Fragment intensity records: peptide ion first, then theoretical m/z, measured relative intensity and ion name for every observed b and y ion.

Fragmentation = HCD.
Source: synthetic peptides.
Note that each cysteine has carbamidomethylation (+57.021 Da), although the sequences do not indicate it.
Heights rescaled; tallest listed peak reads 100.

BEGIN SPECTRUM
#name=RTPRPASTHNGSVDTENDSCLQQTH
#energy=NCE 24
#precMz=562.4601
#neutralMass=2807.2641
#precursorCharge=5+
    156.077;10% <y1>
    257.124;25% <y2>
    313.666;7% <y5^2>
    335.518;2% <b9^3>
    373.532;4% <b10^3>
    385.183;17% <y3>
    392.539;3% <b11^3>
    393.682;16% <y6^2>
    421.550;3% <b12^3>
    437.198;12% <y7^2>
    454.573;9% <b13^3>
    492.915;31% <b14^3>
    494.711;2% <y8^2>
    502.773;7% <b9^2>
    513.242;43% <y4>
    526.597;42% <b15^3>
    551.733;6% <y9^2>
    569.612;72% <b16^3>
    607.626;45% <b17^3>
    626.326;61% <y5>
    631.821;3% <b12^2>
    645.968;100% <b18^3>
    674.979;32% <b19^3>
    681.355;7% <b13^2>
    728.323;15% <b20^3>
    738.869;6% <b14^2>
    766.017;4% <b21^3>
    786.356;51% <y6>
    789.393;4% <b15^2>
    853.914;10% <b16^2>
    873.388;20% <y7>
    910.935;3% <b17^2>
    968.449;3% <b18^2>
    988.415;5% <y8>
    1011.965;3% <b19^2>
END SPECTRUM

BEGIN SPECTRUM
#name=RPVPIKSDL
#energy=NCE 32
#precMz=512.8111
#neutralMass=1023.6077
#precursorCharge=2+
    132.102;17% <y1>
    225.645;6% <b4^2>
    247.129;17% <y2>
    254.161;8% <b2>
    334.161;7% <y3>
    353.230;51% <b3>
    389.750;38% <b7^2>
    447.264;64% <b8^2>
    462.256;20% <y4>
    563.366;100% <b5>
    672.393;18% <y6>
    691.461;77% <b6>
    778.493;8% <b7>
    893.520;7% <b8>
END SPECTRUM

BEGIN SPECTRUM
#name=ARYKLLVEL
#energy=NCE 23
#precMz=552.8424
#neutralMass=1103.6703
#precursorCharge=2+
    132.102;5% <y1>
    261.145;24% <y2>
    360.213;12% <y3>
    373.240;7% <b6^2>
    422.774;46% <b7^2>
    473.297;41% <y4>
    487.295;100% <b8^2>
    519.304;8% <b4>
    632.388;14% <b5>
    745.472;33% <b6>
    844.540;73% <b7>
    973.583;5% <b8>
END SPECTRUM

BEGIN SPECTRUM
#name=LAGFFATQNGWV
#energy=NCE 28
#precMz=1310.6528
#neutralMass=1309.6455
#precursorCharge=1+
    536.287;68% <b5>
    603.289;85% <y5>
    607.324;70% <b6>
    704.336;100% <y6>
    836.430;97% <b8>
    950.473;82% <b9>
    1007.495;68% <b10>
    1193.574;59% <b11>
END SPECTRUM

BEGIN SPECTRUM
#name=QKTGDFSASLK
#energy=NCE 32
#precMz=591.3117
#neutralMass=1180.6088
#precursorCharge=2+
    147.113;29% <y1>
    257.161;6% <b2>
    260.197;13% <y2>
    339.166;1% <b6^2>
    347.229;19% <y3>
    358.208;4% <b3>
    415.230;1% <b4>
    418.266;11% <y4>
    461.717;1% <b9^2>
    463.235;1% <y9^2>
    505.298;18% <y5>
    527.282;13% <y10^2>
    530.257;1% <b5>
    652.366;34% <y6>
    677.325;1% <b6>
    764.357;1% <b7>
    767.393;13% <y7>
    824.415;43% <y8>
    835.394;1% <b8>
    922.427;1% <b9>
    925.463;100% <y9>
    1035.510;2% <b10>
    1053.557;3% <y10>
END SPECTRUM

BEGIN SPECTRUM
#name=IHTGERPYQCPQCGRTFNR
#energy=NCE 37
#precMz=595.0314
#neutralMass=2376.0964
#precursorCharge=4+
    175.119;20% <y1>
    251.150;37% <b2>
    352.198;2% <b3>
    436.230;3% <y3>
    537.278;5% <y4>
    561.921;3% <y13^3>
    562.249;37% <b14^3>
    568.275;18% <y9^2>
    613.955;4% <y14^3>
    614.283;7% <b15^3>
    648.290;10% <y10^2>
    656.969;3% <y15^3>
    675.976;30% <y16^3>
    709.658;100% <y17^3>
    712.320;10% <y11^2>
    755.345;8% <y18^3>
    793.851;4% <y12^2>
    842.378;39% <y13^2>
    842.870;28% <b14^2>
END SPECTRUM

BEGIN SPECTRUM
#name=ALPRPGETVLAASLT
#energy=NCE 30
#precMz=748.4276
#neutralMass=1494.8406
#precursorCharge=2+
    120.066;5% <y1>
    185.128;23% <b2>
    233.150;29% <y2>
    320.182;5% <y3>
    391.219;3% <y4>
    411.727;5% <b8^2>
    438.282;14% <b4>
    461.261;76% <b9^2>
    462.256;2% <y5>
    517.803;100% <b10^2>
    553.322;92% <b11^2>
    575.340;3% <y6>
    588.840;27% <b12^2>
    632.356;14% <b13^2>
    656.367;4% <y13^2>
    688.898;2% <b14^2>
    721.399;9% <b7>
    822.447;19% <b8>
    921.515;99% <b9>
    1034.599;52% <b10>
    1105.636;34% <b11>
    1176.674;40% <b12>
    1263.706;31% <b13>
    1311.727;6% <y13>
    1376.790;2% <b14>
END SPECTRUM

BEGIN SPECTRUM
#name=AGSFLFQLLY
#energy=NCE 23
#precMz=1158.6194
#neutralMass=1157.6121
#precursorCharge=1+
    476.250;12% <b5>
    536.308;12% <y4>
    623.319;17% <b6>
    683.376;11% <y5>
    751.377;35% <b7>
    864.461;86% <b8>
    977.545;100% <b9>
END SPECTRUM

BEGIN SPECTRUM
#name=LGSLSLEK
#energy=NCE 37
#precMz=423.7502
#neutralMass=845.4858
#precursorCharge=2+
    147.113;45% <y1>
    171.113;51% <b2>
    258.145;100% <b3>
    276.155;66% <y2>
    371.229;2% <b4>
    389.239;40% <y3>
    458.261;14% <b5>
    476.271;79% <y4>
    571.345;2% <b6>
    589.356;18% <y5>
    676.388;26% <y6>
    733.409;72% <y7>
END SPECTRUM

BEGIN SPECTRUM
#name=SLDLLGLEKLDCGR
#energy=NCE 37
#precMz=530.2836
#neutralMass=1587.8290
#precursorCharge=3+
    175.119;9% <y1>
    201.123;100% <b2>
    232.140;5% <y2>
    316.150;49% <b3>
    374.692;14% <y6^2>
    392.171;69% <y3>
    429.234;5% <b4>
    439.213;9% <y7^2>
    495.755;9% <y8^2>
    507.198;37% <y4>
    524.266;50% <y9^2>
    580.808;42% <y10^2>
    599.340;1% <b6>
    620.282;59% <y5>
    637.350;12% <y11^2>
    694.864;25% <y12^2>
    748.377;45% <y6>
    751.406;1% <y13^2>
    877.420;40% <y7>
    990.504;10% <y8>
    1047.525;46% <y9>
    1160.609;10% <y10>
END SPECTRUM

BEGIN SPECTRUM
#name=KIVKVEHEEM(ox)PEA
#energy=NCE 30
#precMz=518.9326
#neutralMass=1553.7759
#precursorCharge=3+
    219.098;1% <y2>
    242.186;1% <b2>
    316.150;9% <y3>
    341.255;1% <b3>
    417.763;1% <b7^2>
    463.186;1% <y4>
    469.350;1% <b4>
    482.285;2% <b8^2>
    546.806;15% <b9^2>
    568.418;1% <b5>
    620.324;100% <b10^2>
    657.306;1% <y11^2>
    668.850;3% <b11^2>
    697.461;1% <b6>
    713.848;1% <y12^2>
    733.371;10% <b12^2>
    834.520;1% <b7>
    963.562;1% <b8>
    1092.605;1% <b9>
END SPECTRUM